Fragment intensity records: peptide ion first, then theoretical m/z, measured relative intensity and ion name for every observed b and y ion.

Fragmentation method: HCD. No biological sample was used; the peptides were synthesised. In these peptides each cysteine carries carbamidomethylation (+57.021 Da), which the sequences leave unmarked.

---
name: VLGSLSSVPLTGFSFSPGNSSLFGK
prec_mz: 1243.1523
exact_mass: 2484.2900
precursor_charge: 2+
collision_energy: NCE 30
peak_list:
  - mz: 1742.875
    abundance: 100.00
    ann: "y17"
  - mz: 906.468
    abundance: 91.02
    ann: "y9"
  - mz: 993.500
    abundance: 38.18
    ann: "y10"
  - mz: 1431.690
    abundance: 22.78
    ann: "y14"
  - mz: 1227.600
    abundance: 21.61
    ann: "y12"
  - mz: 357.213
    abundance: 15.03
    ann: "b4"
  - mz: 351.203
    abundance: 14.93
    ann: "y3"
  - mz: 1140.568
    abundance: 14.29
    ann: "y11"
  - mz: 871.941
    abundance: 13.87
    ann: "y17^2"
  - mz: 1532.738
    abundance: 13.64
    ann: "y15"
  - mz: 644.361
    abundance: 12.60
    ann: "b7"
  - mz: 470.297
    abundance: 12.27
    ann: "b5"
  - mz: 638.351
    abundance: 11.22
    ann: "y6"
  - mz: 743.430
    abundance: 10.56
    ann: "b8"
  - mz: 551.319
    abundance: 8.83
    ann: "y5"
  - mz: 1374.669
    abundance: 8.81
    ann: "y13"
  - mz: 204.134
    abundance: 8.45
    ann: "y2"
  - mz: 809.415
    abundance: 6.87
    ann: "y8"
  - mz: 213.160
    abundance: 6.31
    ann: "b2"
  - mz: 752.394
    abundance: 5.95
    ann: "y7"
  - mz: 464.287
    abundance: 5.38
    ann: "y4"
  - mz: 270.181
    abundance: 5.20
    ann: "b3"
  - mz: 557.329
    abundance: 4.48
    ann: "b6"
  - mz: 1841.943
    abundance: 3.51
    ann: "y18"
  - mz: 1645.822
    abundance: 3.15
    ann: "y16"
  - mz: 147.113
    abundance: 2.49
    ann: "y1"

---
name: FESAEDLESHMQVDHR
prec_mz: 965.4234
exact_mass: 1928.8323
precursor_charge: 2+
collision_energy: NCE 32
peak_list:
  - mz: 312.178
    abundance: 100.00
    ann: "y2"
  - mz: 1009.463
    abundance: 27.56
    ann: "y8"
  - mz: 175.119
    abundance: 20.07
    ann: "y1"
  - mz: 1138.506
    abundance: 18.85
    ann: "y9"
  - mz: 785.372
    abundance: 18.13
    ann: "y6"
  - mz: 922.431
    abundance: 16.66
    ann: "y7"
  - mz: 1618.669
    abundance: 14.98
    ann: "b14"
  - mz: 827.368
    abundance: 13.89
    ann: "y14^2"
  - mz: 277.118
    abundance: 13.34
    ann: "b2"
  - mz: 1251.590
    abundance: 13.00
    ann: "y10"
  - mz: 1366.617
    abundance: 12.49
    ann: "y11"
  - mz: 654.332
    abundance: 11.00
    ann: "y5"
  - mz: 364.150
    abundance: 7.94
    ann: "b3"
  - mz: 1145.475
    abundance: 7.60
    ann: "b10"
  - mz: 427.205
    abundance: 7.59
    ann: "y3"
  - mz: 1495.659
    abundance: 7.57
    ann: "y12"
  - mz: 626.299
    abundance: 6.16
    ann: "y10^2"
  - mz: 748.333
    abundance: 5.99
    ann: "y12^2"
  - mz: 526.273
    abundance: 5.76
    ann: "y4"
  - mz: 1653.729
    abundance: 5.55
    ann: "y14"
  - mz: 783.852
    abundance: 5.54
    ann: "y13^2"
  - mz: 1276.515
    abundance: 5.42
    ann: "b11"
  - mz: 1404.574
    abundance: 5.40
    ann: "b12"
  - mz: 679.257
    abundance: 4.32
    ann: "b6"
  - mz: 683.812
    abundance: 4.08
    ann: "y11^2"
  - mz: 505.235
    abundance: 3.25
    ann: "y8^2"
  - mz: 792.341
    abundance: 3.22
    ann: "b7"
  - mz: 564.230
    abundance: 2.87
    ann: "b5"
  - mz: 1755.728
    abundance: 2.62
    ann: "b15"
  - mz: 435.187
    abundance: 2.35
    ann: "b4"
  - mz: 1503.642
    abundance: 2.21
    ann: "b13"
  - mz: 891.889
    abundance: 1.64
    ann: "y15^2"

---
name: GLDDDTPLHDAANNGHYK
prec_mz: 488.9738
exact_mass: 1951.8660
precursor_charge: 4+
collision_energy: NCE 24
peak_list:
  - mz: 668.823
    abundance: 100.00
    ann: "y12^2"
  - mz: 594.927
    abundance: 93.55
    ann: "y16^3"
  - mz: 776.861
    abundance: 58.74
    ann: "y14^2"
  - mz: 171.113
    abundance: 40.53
    ann: "b2"
  - mz: 719.347
    abundance: 37.92
    ann: "y13^2"
  - mz: 556.585
    abundance: 20.19
    ann: "y15^3"
  - mz: 563.755
    abundance: 15.71
    ann: "y10^2"
  - mz: 479.901
    abundance: 11.89
    ann: "y13^3"
  - mz: 446.218
    abundance: 10.50
    ann: "y12^3"
  - mz: 732.342
    abundance: 9.15
    ann: "y6"
  - mz: 286.140
    abundance: 9.05
    ann: "b3"
  - mz: 518.243
    abundance: 7.79
    ann: "y14^3"
  - mz: 618.299
    abundance: 6.54
    ann: "y5"
  - mz: 504.257
    abundance: 5.59
    ann: "y4"
  - mz: 620.297
    abundance: 5.47
    ann: "y11^2"
  - mz: 310.176
    abundance: 5.32
    ann: "y2"
  - mz: 834.374
    abundance: 4.26
    ann: "y15^2"
  - mz: 803.379
    abundance: 4.01
    ann: "y7"
  - mz: 366.675
    abundance: 3.64
    ann: "y6^2"
  - mz: 989.444
    abundance: 3.47
    ann: "y9"
  - mz: 495.225
    abundance: 2.23
    ann: "y9^2"
  - mz: 147.113
    abundance: 2.22
    ann: "y1"
  - mz: 437.712
    abundance: 2.13
    ann: "y8^2"
  - mz: 874.417
    abundance: 2.13
    ann: "y8"
  - mz: 402.193
    abundance: 2.04
    ann: "y7^2"
  - mz: 401.167
    abundance: 1.56
    ann: "b4"
  - mz: 1126.502
    abundance: 1.53
    ann: "y10"
  - mz: 447.235
    abundance: 1.50
    ann: "y3"
  - mz: 309.653
    abundance: 1.45
    ann: "y5^2"
  - mz: 376.172
    abundance: 0.77
    ann: "y10^3"
  - mz: 516.194
    abundance: 0.71
    ann: "b5"
  - mz: 632.622
    abundance: 0.40
    ann: "y17^3"
  - mz: 224.121
    abundance: 0.39
    ann: "y3^2"

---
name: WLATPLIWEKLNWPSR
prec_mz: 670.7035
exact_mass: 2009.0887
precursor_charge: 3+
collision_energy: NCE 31
peak_list:
  - mz: 769.928
    abundance: 100.00
    ann: "y12^2"
  - mz: 855.970
    abundance: 61.43
    ann: "y14^2"
  - mz: 1215.627
    abundance: 60.55
    ann: "y9"
  - mz: 300.171
    abundance: 37.11
    ann: "b2"
  - mz: 359.204
    abundance: 31.18
    ann: "y3"
  - mz: 772.410
    abundance: 29.37
    ann: "y6"
  - mz: 900.505
    abundance: 29.22
    ann: "y7"
  - mz: 1029.548
    abundance: 27.95
    ann: "y8"
  - mz: 659.326
    abundance: 26.83
    ann: "y5"
  - mz: 820.451
    abundance: 24.38
    ann: "y13^2"
  - mz: 664.859
    abundance: 20.58
    ann: "y10^2"
  - mz: 912.512
    abundance: 20.57
    ann: "y15^2"
  - mz: 1328.711
    abundance: 18.09
    ann: "y10"
  - mz: 545.283
    abundance: 16.96
    ann: "y4"
  - mz: 608.317
    abundance: 14.12
    ann: "y9^2"
  - mz: 175.119
    abundance: 12.15
    ann: "y1"
  - mz: 371.208
    abundance: 11.54
    ann: "b3"
  - mz: 721.401
    abundance: 7.32
    ann: "y11^2"
  - mz: 1538.848
    abundance: 6.52
    ann: "y12"
  - mz: 450.756
    abundance: 5.48
    ann: "y7^2"
  - mz: 472.255
    abundance: 5.15
    ann: "b4"
  - mz: 1441.795
    abundance: 4.56
    ann: "y11"
  - mz: 515.277
    abundance: 3.80
    ann: "y8^2"
  - mz: 918.496
    abundance: 3.11
    ann: "b15^2"

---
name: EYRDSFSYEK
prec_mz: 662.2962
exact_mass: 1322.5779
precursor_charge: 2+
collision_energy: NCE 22
peak_list:
  - mz: 597.775
    abundance: 100.00
    ann: "y9^2"
  - mz: 1177.480
    abundance: 30.64
    ann: "b9"
  - mz: 147.113
    abundance: 24.88
    ann: "y1"
  - mz: 1048.437
    abundance: 15.11
    ann: "b8"
  - mz: 276.155
    abundance: 14.65
    ann: "y2"
  - mz: 564.241
    abundance: 9.66
    ann: "b4"
  - mz: 760.351
    abundance: 9.48
    ann: "y6"
  - mz: 885.374
    abundance: 8.54
    ann: "b7"
  - mz: 589.243
    abundance: 5.68
    ann: "b9^2"
  - mz: 439.219
    abundance: 5.58
    ann: "y3"
  - mz: 798.342
    abundance: 4.81
    ann: "b6"
  - mz: 526.251
    abundance: 4.73
    ann: "y4"
  - mz: 875.378
    abundance: 3.12
    ann: "y7"
  - mz: 449.214
    abundance: 1.72
    ann: "b3"
  - mz: 293.113
    abundance: 1.18
    ann: "b2"

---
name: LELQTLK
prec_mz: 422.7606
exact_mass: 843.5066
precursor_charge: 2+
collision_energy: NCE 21
peak_list:
  - mz: 602.387
    abundance: 100.00
    ann: "y5"
  - mz: 243.134
    abundance: 58.35
    ann: "b2"
  - mz: 731.430
    abundance: 36.18
    ann: "y6"
  - mz: 489.303
    abundance: 10.12
    ann: "y4"
  - mz: 361.245
    abundance: 5.22
    ann: "y3"
  - mz: 147.113
    abundance: 4.97
    ann: "y1"
  - mz: 356.218
    abundance: 3.17
    ann: "b3"
  - mz: 301.697
    abundance: 1.98
    ann: "y5^2"
  - mz: 260.197
    abundance: 1.58
    ann: "y2"
  - mz: 484.277
    abundance: 0.90
    ann: "b4"
  - mz: 698.408
    abundance: 0.53
    ann: "b6"

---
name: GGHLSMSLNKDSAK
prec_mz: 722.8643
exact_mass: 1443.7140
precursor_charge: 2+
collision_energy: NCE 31
peak_list:
  - mz: 252.109
    abundance: 100.00
    ann: "b3"
  - mz: 1080.535
    abundance: 72.75
    ann: "y10"
  - mz: 365.193
    abundance: 39.23
    ann: "b4"
  - mz: 1193.620
    abundance: 29.91
    ann: "y11"
  - mz: 665.843
    abundance: 25.56
    ann: "y12^2"
  - mz: 862.463
    abundance: 23.79
    ann: "y8"
  - mz: 993.503
    abundance: 19.92
    ann: "y9"
  - mz: 452.225
    abundance: 18.49
    ann: "b5"
  - mz: 305.182
    abundance: 18.08
    ann: "y3"
  - mz: 662.347
    abundance: 10.13
    ann: "y6"
  - mz: 420.209
    abundance: 9.91
    ann: "y4"
  - mz: 147.113
    abundance: 9.64
    ann: "y1"
  - mz: 775.431
    abundance: 8.72
    ann: "y7"
  - mz: 583.266
    abundance: 7.02
    ann: "b6"
  - mz: 670.298
    abundance: 6.62
    ann: "b7"
  - mz: 1140.547
    abundance: 6.39
    ann: "b11"
  - mz: 548.304
    abundance: 6.23
    ann: "y5"
  - mz: 218.150
    abundance: 5.11
    ann: "y2"
  - mz: 649.812
    abundance: 4.94
    ann: "b13^2"
  - mz: 783.382
    abundance: 4.33
    ann: "b8"
  - mz: 1298.616
    abundance: 4.21
    ann: "b13"
  - mz: 897.425
    abundance: 4.19
    ann: "b9"
  - mz: 694.354
    abundance: 3.67
    ann: "y13^2"
  - mz: 597.313
    abundance: 3.43
    ann: "y11^2"
  - mz: 614.293
    abundance: 3.16
    ann: "b12^2"
  - mz: 1227.579
    abundance: 2.36
    ann: "b12"
  - mz: 570.777
    abundance: 2.26
    ann: "b11^2"
  - mz: 1025.520
    abundance: 1.96
    ann: "b10"

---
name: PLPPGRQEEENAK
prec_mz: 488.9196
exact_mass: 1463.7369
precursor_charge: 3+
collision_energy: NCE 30
peak_list:
  - mz: 627.807
    abundance: 100.00
    ann: "y11^2"
  - mz: 579.281
    abundance: 33.28
    ann: "y10^2"
  - mz: 211.144
    abundance: 11.07
    ann: "b2"
  - mz: 684.349
    abundance: 4.51
    ann: "y12^2"
  - mz: 147.113
    abundance: 2.59
    ann: "y1"
  - mz: 1157.555
    abundance: 2.31
    ann: "y10"
  - mz: 530.755
    abundance: 2.25
    ann: "y9^2"
  - mz: 218.150
    abundance: 1.87
    ann: "y2"
  - mz: 332.193
    abundance: 1.46
    ann: "y3"
  - mz: 590.278
    abundance: 1.14
    ann: "y5"
  - mz: 461.235
    abundance: 1.13
    ann: "y4"
  - mz: 1060.502
    abundance: 0.68
    ann: "y9"
  - mz: 847.379
    abundance: 0.38
    ann: "y7"
  - mz: 624.304
    abundance: 0.34
    ann: "b11^2"

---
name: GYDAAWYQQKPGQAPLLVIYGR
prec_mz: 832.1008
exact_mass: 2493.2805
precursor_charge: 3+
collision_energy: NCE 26
peak_list:
  - mz: 916.015
    abundance: 100.00
    ann: "y16^2"
  - mz: 1009.055
    abundance: 98.78
    ann: "y17^2"
  - mz: 1283.747
    abundance: 58.01
    ann: "y12"
  - mz: 930.577
    abundance: 52.34
    ann: "y8"
  - mz: 1044.573
    abundance: 44.24
    ann: "y18^2"
  - mz: 336.119
    abundance: 41.94
    ann: "b3"
  - mz: 478.193
    abundance: 27.93
    ann: "b5"
  - mz: 706.425
    abundance: 27.54
    ann: "y13^2"
  - mz: 834.483
    abundance: 25.61
    ann: "y15^2"
  - mz: 1137.605
    abundance: 20.46
    ann: "y20^2"
  - mz: 407.156
    abundance: 19.73
    ann: "b4"
  - mz: 664.273
    abundance: 17.91
    ann: "b6"
  - mz: 642.377
    abundance: 17.65
    ann: "y12^2"
  - mz: 465.792
    abundance: 15.89
    ann: "y8^2"
  - mz: 607.356
    abundance: 15.27
    ann: "y5"
  - mz: 1080.092
    abundance: 14.44
    ann: "y19^2"
  - mz: 720.440
    abundance: 13.49
    ann: "y6"
  - mz: 221.092
    abundance: 12.57
    ann: "b2"
  - mz: 770.454
    abundance: 12.02
    ann: "y14^2"
  - mz: 508.288
    abundance: 11.77
    ann: "y4"
  - mz: 1001.614
    abundance: 11.33
    ann: "y9"
  - mz: 395.204
    abundance: 8.87
    ann: "y3"
  - mz: 827.336
    abundance: 6.95
    ann: "b7"
  - mz: 1564.718
    abundance: 5.09
    ann: "b14"
  - mz: 1083.453
    abundance: 5.07
    ann: "b9"
  - mz: 1186.694
    abundance: 4.55
    ann: "y11"
  - mz: 1411.842
    abundance: 4.24
    ann: "y13"
  - mz: 833.524
    abundance: 4.21
    ann: "y7"
  - mz: 782.863
    abundance: 2.99
    ann: "b14^2"
  - mz: 232.140
    abundance: 2.92
    ann: "y2"
  - mz: 175.119
    abundance: 2.55
    ann: "y1"
  - mz: 955.394
    abundance: 2.50
    ann: "b8"
  - mz: 1211.548
    abundance: 2.13
    ann: "b10"
  - mz: 501.311
    abundance: 2.11
    ann: "y9^2"
  - mz: 1539.901
    abundance: 1.77
    ann: "y14"
  - mz: 1493.681
    abundance: 1.28
    ann: "b13"
  - mz: 944.473
    abundance: 1.27
    ann: "b17^2"
  - mz: 1129.673
    abundance: 1.18
    ann: "y10"